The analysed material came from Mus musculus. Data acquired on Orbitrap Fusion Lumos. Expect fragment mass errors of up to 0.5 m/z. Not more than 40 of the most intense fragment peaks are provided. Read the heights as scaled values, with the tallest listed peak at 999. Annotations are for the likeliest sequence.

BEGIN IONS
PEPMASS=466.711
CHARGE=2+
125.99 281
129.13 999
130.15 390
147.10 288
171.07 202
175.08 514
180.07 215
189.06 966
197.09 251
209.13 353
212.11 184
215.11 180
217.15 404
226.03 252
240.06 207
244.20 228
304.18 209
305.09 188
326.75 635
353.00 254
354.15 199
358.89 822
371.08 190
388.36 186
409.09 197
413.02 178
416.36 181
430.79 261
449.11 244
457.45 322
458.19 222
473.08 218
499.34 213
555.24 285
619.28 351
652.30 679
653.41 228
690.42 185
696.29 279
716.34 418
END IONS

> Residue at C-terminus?
Residue: lysine (K).

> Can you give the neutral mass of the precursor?
Using (m/z − 1.00728) × 2, the mass is 931.407 Da.

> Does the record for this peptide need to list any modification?
Yes, it carries oxidation on M5.

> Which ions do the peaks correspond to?
129.13 (y1-H2O), 189.06 (a2), 358.89 (y6++), 716.34 (y6), 217.15 (b2), 619.28 (y5), 457.45 (precursor-H2O++), 147.10 (y1), 244.20 (y2)

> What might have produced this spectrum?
{"SEPNM[+15.9949]NPK": 0.99}

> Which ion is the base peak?
mz=129.13; ion=y1-H2O; description=the last residue (K), charge 1+ after loss of water

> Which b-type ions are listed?
b2.